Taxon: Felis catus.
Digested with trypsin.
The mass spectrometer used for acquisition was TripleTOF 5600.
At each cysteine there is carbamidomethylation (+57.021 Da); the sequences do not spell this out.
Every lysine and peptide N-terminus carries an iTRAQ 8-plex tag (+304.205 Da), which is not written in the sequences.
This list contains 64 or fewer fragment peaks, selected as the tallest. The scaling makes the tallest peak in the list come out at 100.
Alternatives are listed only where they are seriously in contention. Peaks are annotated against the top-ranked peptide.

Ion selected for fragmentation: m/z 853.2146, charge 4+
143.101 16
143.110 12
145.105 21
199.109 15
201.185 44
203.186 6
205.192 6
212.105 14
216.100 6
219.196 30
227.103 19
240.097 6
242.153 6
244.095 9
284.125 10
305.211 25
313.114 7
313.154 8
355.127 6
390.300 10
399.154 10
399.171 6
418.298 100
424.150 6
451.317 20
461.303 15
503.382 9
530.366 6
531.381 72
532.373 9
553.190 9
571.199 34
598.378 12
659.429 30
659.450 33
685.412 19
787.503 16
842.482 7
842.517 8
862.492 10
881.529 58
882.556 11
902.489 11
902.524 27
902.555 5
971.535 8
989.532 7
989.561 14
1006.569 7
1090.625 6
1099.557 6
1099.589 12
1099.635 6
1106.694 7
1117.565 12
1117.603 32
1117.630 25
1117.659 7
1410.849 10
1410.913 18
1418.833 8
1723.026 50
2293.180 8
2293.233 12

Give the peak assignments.
451.317 y1 +K, 598.378 y2 +F, 685.412 y3 +S, 881.529 y5 +PV, 1410.913 y7 +PK, 1723.026 y10 +PNT, 2293.233 y16, 418.298 b1 +L, 531.381 b2 +L, 659.429 b3 +Q, 787.503 b4 +Q, 902.524 b5 +D, 989.561 b6 +S, 1117.603 b7 +Q, 971.535 b6-H2O, 1099.589 b7-H2O, 390.300 a1, 503.382 a2, 199.109 internal TP, 212.105 internal PN, 216.100 internal SQ, 227.103 internal PE, 284.125 internal PEG, 571.199 internal PEGDGD, 305.211 tag ion

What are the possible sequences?
LLQQDSQPEGDGDPNTPKPVSFK, 99%

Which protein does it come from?
Cathelicidin antimicrobial peptide C-terminal domain-containing protein (CAMP, A0ABI8AQL2), residues 90 to 112.

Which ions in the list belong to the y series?
y1, y2, y3, y5, y7, y10 and y16.

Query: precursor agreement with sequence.
The theoretical value, m/z 853.2146, yields a relative error of 0.0 ppm.

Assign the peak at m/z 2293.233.
The peak at m/z 2293.233 is y16: the last 16 residues (PEGDGDPNTPKPVSFK), charge 1+.